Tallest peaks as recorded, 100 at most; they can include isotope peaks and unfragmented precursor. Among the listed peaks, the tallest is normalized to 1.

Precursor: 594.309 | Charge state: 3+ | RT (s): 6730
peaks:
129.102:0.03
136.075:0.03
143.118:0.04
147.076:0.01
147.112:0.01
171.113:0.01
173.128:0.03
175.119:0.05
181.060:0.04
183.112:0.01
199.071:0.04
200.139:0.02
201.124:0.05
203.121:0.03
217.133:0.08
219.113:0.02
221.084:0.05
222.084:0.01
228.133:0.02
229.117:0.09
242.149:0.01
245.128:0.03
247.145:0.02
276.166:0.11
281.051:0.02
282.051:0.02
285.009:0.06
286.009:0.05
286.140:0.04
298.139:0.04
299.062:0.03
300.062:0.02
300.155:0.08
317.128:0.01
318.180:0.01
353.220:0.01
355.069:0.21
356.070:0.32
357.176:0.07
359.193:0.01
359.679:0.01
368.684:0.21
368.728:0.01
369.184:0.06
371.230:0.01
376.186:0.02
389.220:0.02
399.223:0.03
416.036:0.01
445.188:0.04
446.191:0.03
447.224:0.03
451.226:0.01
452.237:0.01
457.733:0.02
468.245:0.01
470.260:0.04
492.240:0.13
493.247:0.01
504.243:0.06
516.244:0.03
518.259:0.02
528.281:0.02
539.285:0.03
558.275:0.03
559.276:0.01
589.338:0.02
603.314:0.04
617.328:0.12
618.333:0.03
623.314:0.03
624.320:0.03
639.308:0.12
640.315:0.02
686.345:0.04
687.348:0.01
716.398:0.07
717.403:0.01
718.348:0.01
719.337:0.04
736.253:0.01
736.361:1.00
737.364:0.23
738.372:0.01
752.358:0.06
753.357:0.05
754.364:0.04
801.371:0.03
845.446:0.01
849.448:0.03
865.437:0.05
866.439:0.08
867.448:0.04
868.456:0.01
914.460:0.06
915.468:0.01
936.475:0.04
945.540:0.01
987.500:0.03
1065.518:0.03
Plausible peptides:
#1 IDAVAFVESIPFSETR (near certain, 99%)
Modifications: none
Formula: C81H125N19O26
Calculated mass: 1779.9043 Da
Share of listed intensity explained: 60%
Bond coverage: 13 of 15
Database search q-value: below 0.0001
From protein: Soluble lytic murein transglycosylase (slt, P0AGC4)
Protein positions: 597-612
Taxon: Escherichia coli
Fragment matches: y1 at 175.12, y2 at 276.17, y4 at 492.24, y5 at 639.31, y6 at 736.36, y6++ at 368.68, y7 at 849.45, y8 at 936.48, y9 at 1065.52, b2 at 229.12, b3 at 300.16, b4 at 399.22, b5 at 470.26, b6 at 617.33, b7 at 716.40, b8 at 845.45, y6-H2O at 718.35, y6-NH3 at 719.34, y6-H2O++ at 359.68, b9-H2O at 914.46, a2 at 201.12, a4 at 371.23, int(AV-CO) at 143.12, int(AV) at 171.11, int(PF-CO) at 217.13, int(AF) at 219.11, int(AVA) at 242.15, int(PF) at 245.13, int(FV) at 247.15, int(DAV) at 286.14, int(VAF) at 318.18, int(DAVA) at 357.18, int(FVE) at 376.19, int(AVAF) at 389.22, int(AFVE) at 447.22, y6++ 13C at 369.18, y4 13C at 493.25, b6 13C at 618.33, y5 13C at 640.32, b7 13C at 717.40, y6 13C at 737.36, y6 13C2 at 738.37, b9-H2O 13C at 915.47

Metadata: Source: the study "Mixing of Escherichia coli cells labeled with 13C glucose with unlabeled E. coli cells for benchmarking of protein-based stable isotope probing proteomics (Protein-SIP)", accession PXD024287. Sample origin: Escherichia coli. Protease used: trypsin. Instrument: Q Exactive Plus; fragmentation: HCD.